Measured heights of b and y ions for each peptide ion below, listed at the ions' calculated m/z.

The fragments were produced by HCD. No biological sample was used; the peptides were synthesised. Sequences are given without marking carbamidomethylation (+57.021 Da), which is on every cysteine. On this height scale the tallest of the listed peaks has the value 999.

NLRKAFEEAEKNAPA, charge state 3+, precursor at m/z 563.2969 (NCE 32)
  (187.11,999) y2
  (258.14,130) y3
  (365.72,50) b6++
  (430.24,100) b7++
  (494.76,60) b8++
  (500.28,30) y5
  (530.28,50) b9++
  (583.37,50) b5
  (594.80,60) b10++
  (629.33,50) y6
  (658.85,150) b11++
  (700.36,60) y7
  (715.87,300) b12++
  (730.44,30) b6
  (751.39,569) b13++
  (829.41,20) y8
  (859.48,40) b7
  (988.52,50) b8
  (1059.56,30) b9
  (1188.60,70) b10

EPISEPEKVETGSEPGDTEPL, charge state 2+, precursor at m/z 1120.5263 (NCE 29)
  (132.10,50) y1
  (227.10,40) b2
  (229.15,999) y2
  (340.19,50) b3
  (358.20,30) y3
  (427.22,30) b4
  (556.26,60) b5
  (728.35,340) y7
  (782.36,10) b7
  (857.39,20) y8
  (891.41,10) b17++
  (910.45,20) b8
  (941.93,10) b18++
  (1006.45,30) b19++
  (1009.52,60) b9
  (1102.49,20) y11
  (1138.56,50) b10
  (1239.61,30) b11
  (1296.63,20) b12
  (1383.66,40) b13
  (1512.71,180) b14
  (1666.78,10) b16
  (1684.79,40) y16
  (1781.81,20) b17

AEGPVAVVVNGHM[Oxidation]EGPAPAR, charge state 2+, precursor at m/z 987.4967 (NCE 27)
  (175.12,100) y1
  (201.09,30) b2
  (258.11,70) b3
  (343.21,430) y3
  (454.23,220) b5
  (511.30,120) y5
  (525.27,490) b6
  (568.32,430) y6
  (624.34,699) b7
  (675.83,120) y13++
  (697.36,120) y7
  (723.40,450) b8
  (725.37,150) y14++
  (760.89,300) y15++
  (822.47,240) b9
  (844.40,170) y8
  (858.95,310) y17++
  (887.46,859) y18++
  (936.51,80) b10
  (951.98,50) y19++
  (981.46,160) y9
  (993.54,50) b11
  (1038.48,500) y10
  (1130.60,140) b12
  (1152.52,869) y11
  (1251.59,969) y12
  (1277.63,80) b13
  (1350.66,999) y13
  (1406.67,140) b14
  (1449.73,549) y14
  (1463.69,30) b15
  (1520.76,300) y15
  (1631.78,190) b17

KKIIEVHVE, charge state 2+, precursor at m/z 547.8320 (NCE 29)
  (148.06,210) y1
  (242.19,30) b4++
  (247.13,410) y2
  (257.20,390) b2
  (370.28,280) b3
  (384.19,470) y3
  (424.77,999) b7++
  (474.31,779) b8++
  (483.26,230) y4
  (483.78,470) y8++
  (612.30,230) y5
  (612.41,120) b5
  (711.48,130) b6
  (725.38,410) y6
  (838.47,729) y7
  (848.54,290) b7
  (966.56,320) y8

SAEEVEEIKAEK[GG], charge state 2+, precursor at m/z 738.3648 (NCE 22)
  (159.08,110) b2
  (261.16,490) y1
  (288.12,210) b3
  (390.20,100) y2
  (417.16,440) b4
  (461.24,170) y3
  (516.23,420) b5
  (530.29,30) y8++
  (589.33,500) y4
  (594.81,70) y9++
  (645.27,180) b6
  (659.33,290) y10++
  (694.85,50) y11++
  (702.41,330) y5
  (774.32,240) b7
  (831.46,400) y6
  (887.40,240) b8
  (960.50,999) y7
  (1015.49,30) b9
  (1059.57,430) y8
  (1086.53,100) b10
  (1188.61,190) y9
  (1215.57,470) b11
  (1317.65,50) y10